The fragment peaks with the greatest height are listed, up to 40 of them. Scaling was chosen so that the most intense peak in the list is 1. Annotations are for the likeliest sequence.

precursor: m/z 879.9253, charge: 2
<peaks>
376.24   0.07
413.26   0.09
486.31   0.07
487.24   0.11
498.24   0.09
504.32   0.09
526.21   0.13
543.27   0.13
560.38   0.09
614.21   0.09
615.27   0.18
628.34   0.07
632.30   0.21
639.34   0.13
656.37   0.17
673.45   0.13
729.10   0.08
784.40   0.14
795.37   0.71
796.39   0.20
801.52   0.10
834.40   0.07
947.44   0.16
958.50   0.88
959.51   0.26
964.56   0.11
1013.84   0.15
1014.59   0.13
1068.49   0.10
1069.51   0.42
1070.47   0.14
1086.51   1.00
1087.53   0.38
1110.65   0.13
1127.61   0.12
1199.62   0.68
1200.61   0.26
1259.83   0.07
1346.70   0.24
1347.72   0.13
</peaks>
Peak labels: y3+ +NDK = 376.24 | y4+ +Q = 504.32 | y5+ +Q = 632.30 | y6+ +Y = 795.37 | y7+ +Y = 958.50 | y8+ +Q = 1086.51 | y9+ +I = 1199.62 | y10+ +F = 1346.70 | b4+ = 413.26 | b5+ +F = 560.38 | b6+ +I = 673.45 | b7+ +Q = 801.52 | b8+ +Y = 964.56 | b9+ +Y = 1127.61 | y4-H2O+ = 486.31 | y4-NH3+ = 487.24 | y5-NH3+ = 615.27 | y8-H2O+ = 1068.49 | y8-NH3+ = 1069.51 | y11-H2O++ = 729.10 | b5-NH3+ = 543.27 | b6-NH3+ = 656.37 | b7-NH3+ = 784.40 | b8-NH3+ = 947.44 | b9-NH3+ = 1110.65 | y6+ M+1 = 796.39 | y7+ M+1 = 959.51 | y8-NH3+ M+1 = 1070.47 | y8+ M+1 = 1087.53 | y9+ M+1 = 1200.61 | y10+ M+1 = 1347.72
Proposed peptide: LGNQFIQYYQQNDK (99%)
PTMs: none; Chemical formula: C79H115N21O25; Mass error: -0.7 ppm; Bonds covered: 8 of 13; Protein's organism: Mesomycoplasma hyopneumoniae; Observed mass: 1757.836 Da; Termini: one end was not made by the enzyme; Order not shown by the fragments: L1-Q4, N12-K14

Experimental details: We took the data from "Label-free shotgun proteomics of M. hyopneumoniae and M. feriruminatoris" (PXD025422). The study's record names Mesomycoplasma hyopneumoniae 232 and Mycoplasma feriruminatoris. Experimental condition: strain: 232; material: cells; medium: Hayflick medium without glucose with 0.5% sodium pyruvate; time: 48 h growth. Proteolytic enzyme: trypsin. Acquired on LTQ Orbitrap Velos with CID. The fragment scans are low resolution (about ±0.5 m/z).